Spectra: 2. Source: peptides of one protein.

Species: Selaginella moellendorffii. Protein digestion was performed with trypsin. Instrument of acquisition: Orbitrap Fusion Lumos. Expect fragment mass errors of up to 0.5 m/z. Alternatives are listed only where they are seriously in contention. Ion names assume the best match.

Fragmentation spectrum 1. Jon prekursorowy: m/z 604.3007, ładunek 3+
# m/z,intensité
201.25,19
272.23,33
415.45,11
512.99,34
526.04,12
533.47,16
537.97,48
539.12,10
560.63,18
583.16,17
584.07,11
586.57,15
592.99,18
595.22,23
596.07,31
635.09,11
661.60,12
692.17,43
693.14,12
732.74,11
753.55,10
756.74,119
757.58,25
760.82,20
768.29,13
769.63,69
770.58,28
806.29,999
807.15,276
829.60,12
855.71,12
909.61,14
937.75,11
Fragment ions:
| m/z | ion |
|---|---|
| 692.17 | y11++ |
| 756.74 | y12++ |
| 806.29 | y13++ |
| 537.97 | y13+++ |
| 596.07 | b10-H2O++ |
| 272.23 | a3 |
Interpretation: TVVEDFYKPENDINK
P(correct): 99%

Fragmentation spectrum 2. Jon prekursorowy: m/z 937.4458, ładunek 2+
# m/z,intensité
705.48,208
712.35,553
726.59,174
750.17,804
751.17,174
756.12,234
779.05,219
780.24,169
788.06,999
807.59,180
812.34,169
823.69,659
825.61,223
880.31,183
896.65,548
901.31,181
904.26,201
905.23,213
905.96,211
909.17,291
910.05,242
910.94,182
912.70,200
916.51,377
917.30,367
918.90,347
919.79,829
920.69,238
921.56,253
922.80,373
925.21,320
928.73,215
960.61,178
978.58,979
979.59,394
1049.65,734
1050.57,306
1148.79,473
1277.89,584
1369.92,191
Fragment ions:
| m/z | ion |
|---|---|
| 705.48 | y7 |
| 921.56 | y9 |
| 978.58 | y10 |
| 1049.65 | y11 |
| 1148.79 | y12 |
| 1277.89 | y13 |
| 788.06 | y16++ |
| 823.69 | y17++ |
| 726.59 | b7 |
| 825.61 | b8 |
| 896.65 | b9 |
| 1369.92 | b14 |
| 960.61 | y10-H2O |
| 779.05 | y16-H2O++ |
| 807.59 | b8-H2O |
| 928.73 | parent-H2O++ |
| 979.59 | y10 iso1 |
| 1050.57 | y11 iso1 |
Interpretation: LDAPSLEVAGSEEAGTGDR
P(correct): 99%

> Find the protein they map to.
Uncharacterized protein (SELMODRAFT_443333, D8S0I6).